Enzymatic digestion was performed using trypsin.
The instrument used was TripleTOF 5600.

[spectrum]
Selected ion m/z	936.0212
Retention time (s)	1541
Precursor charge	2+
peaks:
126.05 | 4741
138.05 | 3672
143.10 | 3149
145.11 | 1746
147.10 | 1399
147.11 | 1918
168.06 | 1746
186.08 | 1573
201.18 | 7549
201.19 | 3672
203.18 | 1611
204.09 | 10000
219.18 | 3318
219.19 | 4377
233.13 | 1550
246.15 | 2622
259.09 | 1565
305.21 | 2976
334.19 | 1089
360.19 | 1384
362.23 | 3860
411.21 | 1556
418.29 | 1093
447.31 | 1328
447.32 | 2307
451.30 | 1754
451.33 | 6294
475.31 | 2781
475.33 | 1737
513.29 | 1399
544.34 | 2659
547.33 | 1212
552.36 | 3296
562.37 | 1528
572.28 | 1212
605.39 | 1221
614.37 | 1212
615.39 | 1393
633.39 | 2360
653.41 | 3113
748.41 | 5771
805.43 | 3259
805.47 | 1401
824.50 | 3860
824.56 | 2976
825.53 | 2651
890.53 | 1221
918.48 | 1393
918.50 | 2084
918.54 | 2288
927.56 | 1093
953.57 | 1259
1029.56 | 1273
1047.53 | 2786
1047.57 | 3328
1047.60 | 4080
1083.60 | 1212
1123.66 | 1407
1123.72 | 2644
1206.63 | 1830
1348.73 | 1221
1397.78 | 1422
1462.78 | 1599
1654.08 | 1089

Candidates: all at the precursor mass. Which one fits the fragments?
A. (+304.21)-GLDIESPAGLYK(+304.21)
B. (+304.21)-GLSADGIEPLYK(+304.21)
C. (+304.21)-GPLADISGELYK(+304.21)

Option B, (+304.21)-GLSADGIEPLYK(+304.21).

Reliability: 99%
Annotation: y1 (451.33); b5 (748.41); y4 (824.50); b8 (1047.57); b6 (805.43); tag ion (305.21); b3-H2O (544.34); b4 (633.39); a2 (447.32); b7 (918.50); y7 (1123.66); b8-H2O (1029.56); y5 (953.57); a4 (605.39); a7 (890.53); y2 (614.37)